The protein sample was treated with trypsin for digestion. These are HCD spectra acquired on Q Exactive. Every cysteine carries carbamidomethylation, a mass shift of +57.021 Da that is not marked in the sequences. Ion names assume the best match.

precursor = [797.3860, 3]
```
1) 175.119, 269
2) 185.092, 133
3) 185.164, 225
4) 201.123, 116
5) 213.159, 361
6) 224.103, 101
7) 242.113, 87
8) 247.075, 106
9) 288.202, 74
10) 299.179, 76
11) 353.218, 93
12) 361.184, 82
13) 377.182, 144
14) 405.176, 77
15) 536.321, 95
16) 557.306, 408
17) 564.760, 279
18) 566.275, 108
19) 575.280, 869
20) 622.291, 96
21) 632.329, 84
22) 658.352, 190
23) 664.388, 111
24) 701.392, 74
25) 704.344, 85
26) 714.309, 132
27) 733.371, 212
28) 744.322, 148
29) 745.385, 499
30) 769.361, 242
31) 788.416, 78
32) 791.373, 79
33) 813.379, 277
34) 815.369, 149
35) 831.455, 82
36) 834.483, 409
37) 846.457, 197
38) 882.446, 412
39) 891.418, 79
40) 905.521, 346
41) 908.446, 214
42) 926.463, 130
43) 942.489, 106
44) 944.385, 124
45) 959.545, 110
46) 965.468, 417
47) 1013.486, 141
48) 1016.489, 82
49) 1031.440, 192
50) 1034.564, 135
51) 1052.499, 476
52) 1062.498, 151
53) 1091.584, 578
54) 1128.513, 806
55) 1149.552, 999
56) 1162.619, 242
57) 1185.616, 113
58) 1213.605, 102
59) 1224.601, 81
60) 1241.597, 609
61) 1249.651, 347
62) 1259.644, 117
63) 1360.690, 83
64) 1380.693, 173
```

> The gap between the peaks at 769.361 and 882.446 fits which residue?
The residue mass of leucine or isoleucine (L/I) is 113.084, which matches the gap of 113.085.

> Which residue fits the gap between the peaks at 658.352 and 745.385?
It works out to 87.033, which fits serine (S) (residue mass 87.032).

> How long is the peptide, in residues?
It contains 22 residues.

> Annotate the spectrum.
y1 175.119
y3 361.184
y5 557.306
y6 658.352
y7 745.385
y8 908.446
y9 965.468
y10 1052.499
y11 1149.552
y11(2+) 575.280
b6 622.291
b7 769.361
b8 882.446
b9 1013.486
b10 1128.513
b10(2+) 564.760
b11 1241.597
y8-NH3 891.418
y11-H2O(2+) 566.275
b13-H2O(2+) 704.344
a11 1213.605
int. PS 185.092
int. PSG-H2O 224.103
int. PSG 242.113
int. MD 247.075
int. PSGY 405.176

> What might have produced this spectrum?
1) LANAHDFIMDLPSGYSTPVGER, probability 0.99

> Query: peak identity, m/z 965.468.
m/z 965.468 = y9; the last 9 residues (GYSTPVGER), charge 1+.

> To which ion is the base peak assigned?
Assignment for m/z 1149.552: y11, i.e. the last 11 residues (PSGYSTPVGER), charge 1+.